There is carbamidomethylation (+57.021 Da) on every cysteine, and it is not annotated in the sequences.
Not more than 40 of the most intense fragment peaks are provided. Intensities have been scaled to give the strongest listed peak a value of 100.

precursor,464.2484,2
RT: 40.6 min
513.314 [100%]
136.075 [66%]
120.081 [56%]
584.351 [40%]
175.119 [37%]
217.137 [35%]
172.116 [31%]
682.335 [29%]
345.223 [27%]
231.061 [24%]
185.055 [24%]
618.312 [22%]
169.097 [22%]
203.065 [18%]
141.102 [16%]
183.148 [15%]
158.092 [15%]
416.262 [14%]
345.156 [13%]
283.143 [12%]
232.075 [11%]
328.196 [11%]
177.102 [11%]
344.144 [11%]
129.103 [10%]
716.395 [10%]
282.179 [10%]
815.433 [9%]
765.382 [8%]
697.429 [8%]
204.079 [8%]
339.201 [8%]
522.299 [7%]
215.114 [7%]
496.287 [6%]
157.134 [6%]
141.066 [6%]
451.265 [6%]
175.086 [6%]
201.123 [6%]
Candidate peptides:
- DDIAPALGR, 0.99
Mods: none
Precursor error: +0.1 ppm
Explained intensity: 48%
Backbone bonds with an ion: 6 of 8
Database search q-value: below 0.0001
Protein match: UDP-N-acetylmuramate--L-alanyl-gamma-D-glutamyl-meso-2,6-diaminoheptandioate ligase (mpl, B4F299)
Residues: 372-380
Taxon: Proteus mirabilis
Neutral mass: 926.482 Da
Residues whose order the peaks leave open: L7-G8
Assigned peaks:
513.314 [100%] y5
136.075 [66%] ?
120.081 [56%] ?
584.351 [40%] y6
175.119 [37%] y1
217.137 [35%] ?
172.116 [31%] ?
682.335 [29%] ?
345.223 [27%] y3
231.061 [24%] b2
185.055 [24%] ?
618.312 [22%] ?
169.097 [22%] int(AP)
203.065 [18%] a2
141.102 [16%] int(AP-CO)
183.148 [15%] ?
158.092 [15%] y1-NH3
416.262 [14%] y4
345.156 [13%] ?
283.143 [12%] ?
232.075 [11%] ?
328.196 [11%] y3-NH3
177.102 [11%] ?
344.144 [11%] b3
129.103 [10%] ?
716.395 [10%] ?
282.179 [10%] int(IAP)
815.433 [9%] ?
765.382 [8%] ?
697.429 [8%] y7
204.079 [8%] ?
339.201 [8%] int(PALG)
522.299 [7%] ?
215.114 [7%] y2-NH3
496.287 [6%] y5-NH3
157.134 [6%] ?
141.066 [6%] ?
451.265 [6%] ?
175.086 [6%] ?
201.123 [6%] ?

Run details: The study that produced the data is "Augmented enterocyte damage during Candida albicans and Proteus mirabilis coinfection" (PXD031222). The study covers Candida albicans and Proteus mirabilis HI4320. Sample conditions: strain: HI4320; medium: KBM cell culture medium; treatment: none (unconditioned medium); time: 5 h. Proteolysis was carried out with trypsin. Instrument = Q Exactive HF.